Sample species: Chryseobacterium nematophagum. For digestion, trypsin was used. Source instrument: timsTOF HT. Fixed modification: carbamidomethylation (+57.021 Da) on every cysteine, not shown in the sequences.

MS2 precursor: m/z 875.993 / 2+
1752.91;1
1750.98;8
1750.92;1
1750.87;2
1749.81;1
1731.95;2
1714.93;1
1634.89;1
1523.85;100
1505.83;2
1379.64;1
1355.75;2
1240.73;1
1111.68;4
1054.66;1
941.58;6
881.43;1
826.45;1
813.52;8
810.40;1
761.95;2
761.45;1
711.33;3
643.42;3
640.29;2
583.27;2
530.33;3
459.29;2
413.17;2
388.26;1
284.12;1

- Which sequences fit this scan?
  VQPADQ[+0.9840]GLQGLIAAGLAK
ID confidence: 0.99

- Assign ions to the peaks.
  388.26 is y4, 413.17 is internal-PADQ[+0.9840], 459.29 is y5, 530.33 is y6, 583.27 is internal-PADQ[+0.9840]GL, 640.29 is b6, 643.42 is y7, 810.40 is b8, 813.52 is y9, 826.45 is y17^2, 941.58 is y10, 1054.66 is y11, 1111.68 is y12, 1240.73 is y13, 1355.75 is y14, 1505.83 is y16-H2O, 1523.85 is y16, 1634.89 is y17-NH3, 1750.98 is precursor